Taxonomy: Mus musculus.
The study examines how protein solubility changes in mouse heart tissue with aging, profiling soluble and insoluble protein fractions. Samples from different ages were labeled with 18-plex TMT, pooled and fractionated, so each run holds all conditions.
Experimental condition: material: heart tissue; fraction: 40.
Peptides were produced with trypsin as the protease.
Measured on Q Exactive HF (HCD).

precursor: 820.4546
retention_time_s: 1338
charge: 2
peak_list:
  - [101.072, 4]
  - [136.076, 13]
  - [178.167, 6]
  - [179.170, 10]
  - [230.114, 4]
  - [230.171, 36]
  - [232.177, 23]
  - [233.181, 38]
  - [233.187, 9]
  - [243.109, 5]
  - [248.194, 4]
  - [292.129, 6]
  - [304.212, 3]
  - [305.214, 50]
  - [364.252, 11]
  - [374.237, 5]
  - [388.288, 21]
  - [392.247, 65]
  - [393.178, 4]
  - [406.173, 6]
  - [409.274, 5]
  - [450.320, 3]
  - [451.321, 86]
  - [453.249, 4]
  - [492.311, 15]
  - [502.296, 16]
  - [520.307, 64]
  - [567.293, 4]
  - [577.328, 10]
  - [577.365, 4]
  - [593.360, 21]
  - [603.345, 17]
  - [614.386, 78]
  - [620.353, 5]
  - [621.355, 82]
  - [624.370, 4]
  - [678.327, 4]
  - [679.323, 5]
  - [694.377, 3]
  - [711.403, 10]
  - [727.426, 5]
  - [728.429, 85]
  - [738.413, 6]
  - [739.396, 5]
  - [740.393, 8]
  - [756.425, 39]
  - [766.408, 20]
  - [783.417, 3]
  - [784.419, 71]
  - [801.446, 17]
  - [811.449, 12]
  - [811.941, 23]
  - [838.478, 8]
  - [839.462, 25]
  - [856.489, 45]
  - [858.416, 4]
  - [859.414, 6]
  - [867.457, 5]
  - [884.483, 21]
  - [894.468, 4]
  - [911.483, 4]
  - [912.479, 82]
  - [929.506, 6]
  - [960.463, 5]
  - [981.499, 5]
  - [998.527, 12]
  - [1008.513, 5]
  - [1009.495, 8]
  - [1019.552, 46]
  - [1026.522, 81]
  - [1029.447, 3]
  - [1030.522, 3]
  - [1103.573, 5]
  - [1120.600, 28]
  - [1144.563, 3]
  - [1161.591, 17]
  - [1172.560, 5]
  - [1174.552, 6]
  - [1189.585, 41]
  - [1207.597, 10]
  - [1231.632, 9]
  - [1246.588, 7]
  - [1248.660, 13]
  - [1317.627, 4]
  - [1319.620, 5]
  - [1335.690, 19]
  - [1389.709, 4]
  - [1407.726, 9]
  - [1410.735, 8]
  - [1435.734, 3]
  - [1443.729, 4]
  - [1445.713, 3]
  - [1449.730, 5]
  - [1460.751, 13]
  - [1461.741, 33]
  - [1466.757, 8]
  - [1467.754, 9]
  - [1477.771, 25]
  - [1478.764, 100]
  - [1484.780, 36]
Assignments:
* 451.321 = y1
* 614.386 = y2
* 728.429 = y3
* 856.489 = y4
* 1019.552 = y5
* 1120.600 = y6
* 1248.660 = y7
* 392.247 = b1
* 520.307 = b2
* 621.355 = b3
* 784.419 = b4
* 912.479 = b5
* 1026.522 = b6
* 1189.585 = b7
* 711.403 = y3-NH3
* 838.478 = y4-H2O
* 839.462 = y4-NH3
* 1103.573 = y6-NH3
* 1231.632 = y7-NH3
* 502.296 = b2-H2O
* 603.345 = b3-H2O
* 766.408 = b4-H2O
* 894.468 = b5-H2O
* 1008.513 = b6-H2O
* 1009.495 = b6-NH3
* 1172.560 = b7-NH3
* 364.252 = a1
* 492.311 = a2
* 593.360 = a3
* 756.425 = a4
* 884.483 = a5
* 998.527 = a6
* 1161.591 = a7
* 811.449 = parent-H2O^2+
* 811.941 = parent-NH3^2+
* 230.114 = int(QT)
* 243.109 = int(QN)
* 292.129 = int(YQ)
* 393.178 = int(QTY)
* 406.173 = int(YQN)
* 101.072 = immonium Q
* 136.076 = immonium Y
* 305.214 = intact tag
ID: [TMTpro]-SQTYQNYK[TMTpro] (confidence 0.99)
Molecular formula: C61[13C]14H116N14[15N]4O22
Mass error: +5.1 ppm
Matched intensity: 68%
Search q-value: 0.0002
Precursor neutral mass: 1638.895 Da
Residues the ladder does not order: none